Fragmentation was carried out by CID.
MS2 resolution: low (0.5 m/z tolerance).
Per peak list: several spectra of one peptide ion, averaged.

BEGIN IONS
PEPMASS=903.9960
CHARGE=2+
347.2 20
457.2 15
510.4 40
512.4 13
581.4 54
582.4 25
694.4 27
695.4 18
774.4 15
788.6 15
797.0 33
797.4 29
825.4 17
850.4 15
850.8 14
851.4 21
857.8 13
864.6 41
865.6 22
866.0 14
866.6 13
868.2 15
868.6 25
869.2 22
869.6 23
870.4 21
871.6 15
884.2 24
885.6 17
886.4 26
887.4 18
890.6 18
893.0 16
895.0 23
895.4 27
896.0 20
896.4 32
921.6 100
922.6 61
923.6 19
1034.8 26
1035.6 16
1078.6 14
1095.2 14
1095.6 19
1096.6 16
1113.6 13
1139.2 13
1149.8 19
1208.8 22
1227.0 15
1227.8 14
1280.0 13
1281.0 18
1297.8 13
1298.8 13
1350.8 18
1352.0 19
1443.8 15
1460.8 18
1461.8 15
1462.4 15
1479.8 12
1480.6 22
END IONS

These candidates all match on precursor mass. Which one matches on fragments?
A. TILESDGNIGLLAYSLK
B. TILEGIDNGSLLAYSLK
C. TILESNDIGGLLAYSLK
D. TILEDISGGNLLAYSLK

(C)
Ion matches (b and y): 13 for A, 13 for B, 17 for C and 15 for D.

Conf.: 99%
Fragment assignments: 347.2: y3; 510.4: y4; 581.4: y5; 694.4: y6; 864.6: y8; 921.6: y9; 1034.8: y10; 1149.8: y11; 1350.8: y13; 1479.8: y14; 797.0: y15++; 457.2: b4; 886.4: b8; 1113.6: b11; 1297.8: b13; 1460.8: b14; 868.6: b8-H2O; 1095.6: b11-H2O; 1208.8: b12-H2O; 1443.8: b14-NH3; 895.0: precursor-H2O++; 582.4: y5 isotope; 865.6: y8 isotope; 887.4: b8 isotope; 922.6: y9 isotope; 1298.8: b13 isotope; 1461.8: b14 isotope